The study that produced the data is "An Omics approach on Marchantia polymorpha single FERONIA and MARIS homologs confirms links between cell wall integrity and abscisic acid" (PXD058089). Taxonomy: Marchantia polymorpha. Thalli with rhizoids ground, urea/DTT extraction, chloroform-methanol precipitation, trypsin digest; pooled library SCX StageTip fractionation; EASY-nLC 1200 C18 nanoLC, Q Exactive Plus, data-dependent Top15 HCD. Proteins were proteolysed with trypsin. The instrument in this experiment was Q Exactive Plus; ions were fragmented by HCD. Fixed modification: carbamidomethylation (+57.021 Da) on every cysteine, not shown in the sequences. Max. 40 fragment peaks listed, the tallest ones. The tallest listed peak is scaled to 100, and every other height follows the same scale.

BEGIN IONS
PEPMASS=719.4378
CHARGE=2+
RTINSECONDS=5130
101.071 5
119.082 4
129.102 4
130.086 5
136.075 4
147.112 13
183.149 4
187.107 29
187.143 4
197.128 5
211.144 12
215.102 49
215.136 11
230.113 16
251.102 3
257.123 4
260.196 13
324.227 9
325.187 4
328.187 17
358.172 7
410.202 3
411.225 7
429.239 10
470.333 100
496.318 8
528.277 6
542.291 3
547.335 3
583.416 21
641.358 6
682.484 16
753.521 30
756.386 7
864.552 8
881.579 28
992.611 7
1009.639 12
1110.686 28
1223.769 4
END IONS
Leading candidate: DVITQQAVIPLIK
Confidence: near certain, 99%
Modified residues: none | Precursor mass error: +0.5 ppm | Bond coverage: 10 of 12 | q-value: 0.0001 | Observed mass: 1436.861 Da | Residues whose order the peaks leave open: D1-V2, P10-L11
Interpreted peaks: 101.071 is imm. Q | 129.102 is y(1)-18 | 130.086 is y(1)-17 | 147.112 is y(1) | 183.149 is IP-28 internal | 187.107 is a(2) | 187.143 is IT-28 internal | 197.128 is IT-18 internal | 211.144 is IP internal | 215.102 is b(2) | 215.136 is IT internal | 230.113 is TQ internal | 257.123 is QQ internal | 260.196 is y(2) | 324.227 is IPL internal | 328.187 is b(3) | 358.172 is TQQ internal | 411.225 is b(4)-18 | 470.333 is y(4) | 547.335 is y(10)-17^2 | 583.416 is y(5) | 682.484 is y(6) | 753.521 is y(7) | 756.386 is b(7) | 864.552 is y(8)-17 | 881.579 is y(8) | 992.611 is y(9)-17 | 1009.639 is y(9) | 1110.686 is y(10) | 1223.769 is y(11)